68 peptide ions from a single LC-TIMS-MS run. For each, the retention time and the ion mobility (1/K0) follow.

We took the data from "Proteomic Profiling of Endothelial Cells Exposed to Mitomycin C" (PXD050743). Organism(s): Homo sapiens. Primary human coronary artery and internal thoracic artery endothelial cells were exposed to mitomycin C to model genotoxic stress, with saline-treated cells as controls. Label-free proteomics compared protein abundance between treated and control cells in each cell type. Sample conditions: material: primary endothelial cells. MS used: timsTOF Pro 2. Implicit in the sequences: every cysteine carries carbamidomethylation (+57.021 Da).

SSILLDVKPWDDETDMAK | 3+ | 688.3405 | 46.3 min | 0.883
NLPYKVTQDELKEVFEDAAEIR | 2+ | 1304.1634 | 55.4 min | 1.316
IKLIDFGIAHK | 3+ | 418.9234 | 33.9 min | 0.746
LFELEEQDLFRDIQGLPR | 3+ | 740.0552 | 59.2 min | 0.957
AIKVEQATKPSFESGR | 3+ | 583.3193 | 14.0 min | 0.831
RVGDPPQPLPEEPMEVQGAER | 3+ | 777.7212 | 27.9 min | 0.906
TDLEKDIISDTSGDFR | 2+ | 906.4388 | 35.9 min | 1.109
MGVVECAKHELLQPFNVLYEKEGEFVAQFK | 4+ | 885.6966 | 59.6 min | 1.084
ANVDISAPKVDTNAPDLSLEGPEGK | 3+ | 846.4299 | 37.3 min | 0.954
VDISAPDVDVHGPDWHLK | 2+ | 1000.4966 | 37.4 min | 1.173
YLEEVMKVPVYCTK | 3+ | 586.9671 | 36.2 min | 0.837
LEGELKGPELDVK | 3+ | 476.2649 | 24.6 min | 0.772
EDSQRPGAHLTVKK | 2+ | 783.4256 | 6.9 min | 1.028
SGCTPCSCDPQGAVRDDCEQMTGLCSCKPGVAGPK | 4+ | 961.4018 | 23.3 min | 1.090
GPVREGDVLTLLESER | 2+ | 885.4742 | 44.7 min | 1.111
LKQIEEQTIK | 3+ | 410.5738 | 11.4 min | 0.678
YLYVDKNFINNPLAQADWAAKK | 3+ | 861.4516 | 47.8 min | 1.028
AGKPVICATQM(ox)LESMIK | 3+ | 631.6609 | 42.9 min | 0.894
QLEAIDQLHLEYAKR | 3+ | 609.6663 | 31.6 min | 0.883
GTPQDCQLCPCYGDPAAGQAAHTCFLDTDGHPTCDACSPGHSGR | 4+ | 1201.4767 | 28.5 min | 1.218
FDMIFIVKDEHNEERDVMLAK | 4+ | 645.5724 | 44.2 min | 0.890
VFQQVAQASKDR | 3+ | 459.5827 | 10.7 min | 0.771
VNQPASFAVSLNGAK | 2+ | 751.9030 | 30.3 min | 1.020
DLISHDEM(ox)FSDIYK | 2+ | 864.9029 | 33.9 min | 1.098
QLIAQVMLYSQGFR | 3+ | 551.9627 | 53.9 min | 0.840
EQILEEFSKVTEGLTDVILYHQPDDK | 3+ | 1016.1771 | 62.5 min | 1.194
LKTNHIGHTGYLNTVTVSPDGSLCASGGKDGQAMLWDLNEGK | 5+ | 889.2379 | 40.9 min | 1.085
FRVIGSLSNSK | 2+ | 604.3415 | 19.8 min | 0.931
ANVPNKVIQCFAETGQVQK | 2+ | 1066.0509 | 32.0 min | 1.259
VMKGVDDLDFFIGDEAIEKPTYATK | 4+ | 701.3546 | 51.0 min | 0.950
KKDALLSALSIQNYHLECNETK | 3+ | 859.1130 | 37.6 min | 0.980
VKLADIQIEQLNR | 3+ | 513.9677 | 33.7 min | 0.773
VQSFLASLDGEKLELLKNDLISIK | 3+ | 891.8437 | 59.5 min | 1.149
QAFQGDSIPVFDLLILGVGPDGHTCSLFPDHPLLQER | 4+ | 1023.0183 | 62.7 min | 1.107
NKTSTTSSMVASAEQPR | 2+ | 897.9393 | 11.0 min | 1.076
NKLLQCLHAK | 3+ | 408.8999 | 13.2 min | 0.705
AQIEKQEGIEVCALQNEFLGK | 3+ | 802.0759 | 45.0 min | 1.052
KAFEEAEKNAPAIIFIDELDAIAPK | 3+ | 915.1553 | 61.0 min | 0.969
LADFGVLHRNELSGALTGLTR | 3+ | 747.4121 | 46.1 min | 0.961
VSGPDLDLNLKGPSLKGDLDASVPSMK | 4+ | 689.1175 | 46.2 min | 0.932
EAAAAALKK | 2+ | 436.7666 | 6.7 min | 0.804
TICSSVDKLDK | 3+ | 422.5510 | 13.3 min | 0.699
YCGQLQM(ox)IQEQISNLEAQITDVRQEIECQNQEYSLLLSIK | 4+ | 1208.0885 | 63.5 min | 1.029
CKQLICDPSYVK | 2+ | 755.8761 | 17.9 min | 1.014
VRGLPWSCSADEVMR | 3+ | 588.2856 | 33.3 min | 0.817
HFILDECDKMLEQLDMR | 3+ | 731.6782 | 48.7 min | 0.981
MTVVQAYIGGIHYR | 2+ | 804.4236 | 39.6 min | 1.128
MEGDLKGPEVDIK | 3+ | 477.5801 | 21.8 min | 0.827
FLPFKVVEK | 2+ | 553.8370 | 32.0 min | 0.902
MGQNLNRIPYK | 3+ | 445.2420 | 16.2 min | 0.722
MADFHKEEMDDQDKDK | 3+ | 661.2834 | 8.7 min | 0.945
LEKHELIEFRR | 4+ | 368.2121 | 15.0 min | 0.719
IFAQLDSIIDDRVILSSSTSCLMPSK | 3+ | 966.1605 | 59.1 min | 1.166
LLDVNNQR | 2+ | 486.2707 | 12.8 min | 0.842
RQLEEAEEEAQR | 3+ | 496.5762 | 8.1 min | 0.804
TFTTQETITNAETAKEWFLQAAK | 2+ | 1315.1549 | 52.3 min | 1.337
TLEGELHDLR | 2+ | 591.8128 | 21.9 min | 0.946
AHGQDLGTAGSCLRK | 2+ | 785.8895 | 8.8 min | 1.064
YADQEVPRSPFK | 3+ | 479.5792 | 18.8 min | 0.828
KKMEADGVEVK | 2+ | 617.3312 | 7.5 min | 0.926
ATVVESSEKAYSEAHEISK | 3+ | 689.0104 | 18.6 min | 0.943
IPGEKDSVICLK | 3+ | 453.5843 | 22.2 min | 0.794
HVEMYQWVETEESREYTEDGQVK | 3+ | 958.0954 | 32.9 min | 1.088
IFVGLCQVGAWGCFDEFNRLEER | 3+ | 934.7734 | 58.6 min | 1.053
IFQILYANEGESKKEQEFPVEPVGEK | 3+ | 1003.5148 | 42.8 min | 1.122
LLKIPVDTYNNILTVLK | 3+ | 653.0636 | 58.2 min | 0.849
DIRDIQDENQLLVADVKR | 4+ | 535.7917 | 33.9 min | 0.802
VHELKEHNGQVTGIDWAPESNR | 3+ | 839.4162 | 20.1 min | 0.962